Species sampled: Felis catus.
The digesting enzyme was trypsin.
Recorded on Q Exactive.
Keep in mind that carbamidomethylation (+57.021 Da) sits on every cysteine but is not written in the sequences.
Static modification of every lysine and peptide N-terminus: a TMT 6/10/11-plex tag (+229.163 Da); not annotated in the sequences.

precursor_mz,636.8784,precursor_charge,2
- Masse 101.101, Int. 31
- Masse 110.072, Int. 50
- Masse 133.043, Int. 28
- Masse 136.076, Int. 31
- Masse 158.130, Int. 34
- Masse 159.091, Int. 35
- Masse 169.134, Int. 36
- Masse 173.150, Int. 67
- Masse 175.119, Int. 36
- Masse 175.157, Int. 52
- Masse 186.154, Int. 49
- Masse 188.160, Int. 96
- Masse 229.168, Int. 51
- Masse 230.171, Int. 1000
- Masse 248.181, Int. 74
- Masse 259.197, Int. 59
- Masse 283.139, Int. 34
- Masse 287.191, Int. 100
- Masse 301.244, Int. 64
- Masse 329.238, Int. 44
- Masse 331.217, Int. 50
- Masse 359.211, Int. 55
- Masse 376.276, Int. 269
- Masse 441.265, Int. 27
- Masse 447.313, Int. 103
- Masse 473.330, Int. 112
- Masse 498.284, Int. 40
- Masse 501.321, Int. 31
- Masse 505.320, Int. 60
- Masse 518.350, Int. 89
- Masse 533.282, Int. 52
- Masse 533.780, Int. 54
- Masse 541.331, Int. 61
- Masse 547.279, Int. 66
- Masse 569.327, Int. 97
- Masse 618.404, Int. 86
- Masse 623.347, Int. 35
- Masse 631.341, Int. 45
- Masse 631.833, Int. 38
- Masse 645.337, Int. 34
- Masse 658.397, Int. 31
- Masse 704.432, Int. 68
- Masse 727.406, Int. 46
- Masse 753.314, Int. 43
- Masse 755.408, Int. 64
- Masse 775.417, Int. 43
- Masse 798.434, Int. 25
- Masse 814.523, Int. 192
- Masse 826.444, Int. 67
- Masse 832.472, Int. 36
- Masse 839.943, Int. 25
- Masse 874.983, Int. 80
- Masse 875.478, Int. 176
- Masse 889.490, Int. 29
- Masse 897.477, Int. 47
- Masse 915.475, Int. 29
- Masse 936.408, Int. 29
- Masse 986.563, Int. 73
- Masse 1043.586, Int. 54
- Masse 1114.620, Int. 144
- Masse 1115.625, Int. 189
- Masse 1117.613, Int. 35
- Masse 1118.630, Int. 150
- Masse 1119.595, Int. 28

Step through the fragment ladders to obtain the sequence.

The precursor m/z of 636.8784 at charge 2+ translates to a neutral mass of 1271.742 Da.

y series (read from the C-terminus; start 19.018, water plus a proton):
y1 376.276: +357.258 = K(+229.16)
y2 447.313: +71.037 = A
y3 518.350: +71.037 = A
y4 704.432: +186.082 = W
y? 986.563: +282.131 = unidentified residues
Interval from the last y ion to the full peptide (MH+): 286.19 = G with the terminal +229.16

From the N-terminus, the b series, with one proton (1.007) as its origin:
b1 287.191: +286.184 = G with the terminal +229.16
b3 441.265: +154.074 = a gap (could be G + P, in either order)
b4 498.284: +57.019 = G
b5 569.327: +71.043 = A
b6 755.408: +186.081 = W
b7 826.444: +71.036 = A
b8 897.477: +71.033 = A
Gap from the last b ion to MH+ - H2O: 357.26 = K(+229.16)

Sequence with mass gaps: G[154.074 Da]GAWAAK.

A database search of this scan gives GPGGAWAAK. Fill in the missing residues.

PG weighs 154.074, for the gap of 154.074.
Calculated mass 1271.739 Da; observed 1271.742 Da.

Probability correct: 0.99
Annotated peaks: 376.276 (y1), 447.313 (y2), 518.350 (y3), 704.432 (y4), 986.563 (y8), 287.191 (b1), 441.265 (b3), 498.284 (b4), 569.327 (b5), 755.408 (b6), 826.444 (b7), 897.477 (b8), 501.321 (y3-17), 259.197 (a1), 541.331 (a5), 727.406 (a6), 283.139 (PGGA internal), 159.091 (imm W), 230.171 (cleaved tag)